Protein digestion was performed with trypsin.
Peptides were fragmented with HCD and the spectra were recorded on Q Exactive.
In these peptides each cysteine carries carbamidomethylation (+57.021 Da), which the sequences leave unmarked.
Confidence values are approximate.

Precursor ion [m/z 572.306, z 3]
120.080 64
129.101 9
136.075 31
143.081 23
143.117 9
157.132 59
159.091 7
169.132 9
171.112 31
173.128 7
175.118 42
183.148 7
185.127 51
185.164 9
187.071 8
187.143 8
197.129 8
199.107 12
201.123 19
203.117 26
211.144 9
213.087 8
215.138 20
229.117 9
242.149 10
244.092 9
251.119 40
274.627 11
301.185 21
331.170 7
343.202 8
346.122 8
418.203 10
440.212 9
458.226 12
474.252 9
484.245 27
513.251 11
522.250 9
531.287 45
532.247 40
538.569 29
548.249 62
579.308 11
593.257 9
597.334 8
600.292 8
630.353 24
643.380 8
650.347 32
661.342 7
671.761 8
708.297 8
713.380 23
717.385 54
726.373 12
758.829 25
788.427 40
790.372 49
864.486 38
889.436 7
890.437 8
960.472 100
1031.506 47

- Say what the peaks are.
  175.118 -> y1 +R, 548.249 -> y4 +PM(+15.99)E, 274.627 -> y4^2+, 331.170 -> y5^2+ +L, 790.372 -> y6 +E, 889.436 -> y7 +V, 143.081 -> b2 +AA, 600.292 -> b7, 713.380 -> b8 +L, 597.334 -> y5-CH4SO, 726.373 -> y6-CH4SO, 890.437 -> y7 13C

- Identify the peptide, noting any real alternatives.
  AAAADSLLLVELPM(+15.99)ER
Certainty: secure